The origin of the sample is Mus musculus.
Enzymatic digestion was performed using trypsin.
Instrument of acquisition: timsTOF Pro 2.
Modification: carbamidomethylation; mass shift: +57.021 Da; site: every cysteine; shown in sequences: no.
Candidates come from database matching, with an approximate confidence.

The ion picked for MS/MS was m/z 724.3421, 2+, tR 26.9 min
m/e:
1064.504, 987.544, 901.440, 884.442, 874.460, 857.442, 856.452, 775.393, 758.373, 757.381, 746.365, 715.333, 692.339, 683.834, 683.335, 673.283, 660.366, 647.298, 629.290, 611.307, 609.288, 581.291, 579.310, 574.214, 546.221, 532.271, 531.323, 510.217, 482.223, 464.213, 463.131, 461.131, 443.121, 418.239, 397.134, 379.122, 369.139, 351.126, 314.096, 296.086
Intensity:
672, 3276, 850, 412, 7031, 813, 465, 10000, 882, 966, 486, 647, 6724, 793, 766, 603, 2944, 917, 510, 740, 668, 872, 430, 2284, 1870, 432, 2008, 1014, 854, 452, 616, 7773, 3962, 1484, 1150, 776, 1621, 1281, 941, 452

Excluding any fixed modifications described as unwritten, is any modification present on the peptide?
Yes. The peptide carries the following: cyclisation to pyroglutamate on the N-terminus and oxidation on M4.

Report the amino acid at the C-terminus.
That is lysine (K).

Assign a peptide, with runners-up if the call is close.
{"[Gln->pyro-Glu]-QDSM[Oxidation]LVDELRDK": 0.99}

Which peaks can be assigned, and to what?
296.086  b3-H2O
314.096  b3
397.134  b4-CH4SO
418.239  y3
443.121  b4-H2O
461.131  b4
510.217  b5-CH4SO
531.323  y4
546.221  a5
574.214  b5
579.310  y10-CH4SO++
609.288  b6-CH4SO
611.307  y10++
660.366  y5
673.283  b6
692.339  parent-CH4SO++
715.333  parent-H2O++
757.381  y6-H2O
775.393  y6
856.452  y7-H2O
874.460  y7
987.544  y8